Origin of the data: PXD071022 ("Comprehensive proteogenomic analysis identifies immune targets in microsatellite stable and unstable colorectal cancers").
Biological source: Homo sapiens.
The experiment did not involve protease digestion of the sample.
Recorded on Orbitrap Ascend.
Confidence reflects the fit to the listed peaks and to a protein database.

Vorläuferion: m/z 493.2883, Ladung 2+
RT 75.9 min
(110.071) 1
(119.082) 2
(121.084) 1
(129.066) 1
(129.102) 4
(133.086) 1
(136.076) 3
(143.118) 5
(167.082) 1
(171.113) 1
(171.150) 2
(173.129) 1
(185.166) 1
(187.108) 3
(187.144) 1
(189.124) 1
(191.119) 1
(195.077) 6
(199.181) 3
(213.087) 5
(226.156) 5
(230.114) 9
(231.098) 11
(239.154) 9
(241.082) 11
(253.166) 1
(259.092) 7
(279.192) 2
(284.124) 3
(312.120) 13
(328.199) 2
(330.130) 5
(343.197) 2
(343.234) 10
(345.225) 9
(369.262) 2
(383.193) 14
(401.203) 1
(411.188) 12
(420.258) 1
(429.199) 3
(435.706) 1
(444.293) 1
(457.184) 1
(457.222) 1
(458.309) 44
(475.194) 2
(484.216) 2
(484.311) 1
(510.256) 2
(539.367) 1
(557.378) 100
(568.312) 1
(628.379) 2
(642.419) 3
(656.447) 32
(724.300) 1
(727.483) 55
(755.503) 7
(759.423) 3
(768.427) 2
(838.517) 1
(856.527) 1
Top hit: EEAVLVRGL
Reliability: more likely than not
Measured neutral mass: 984.562 Da
Peak identities:
- 557.378: y5
- 727.483: y7
- 656.447: y6
- 312.120: b3-H2O
- 411.188: b4-H2O
- 241.082: b2-H2O
- 231.098: a2
- 345.225: y3
- 259.092: b2
- 330.130: b3
- 429.199: b4
- 369.262: int(LVR)
- 279.192: y5++
- 328.199: y3-NH3
- 838.517: y8-H2O
- 444.293: y4
- 189.124: y2
- 420.258: y8-NH3++
- 171.113: y2-H2O
- 401.203: a4
- 856.527: y8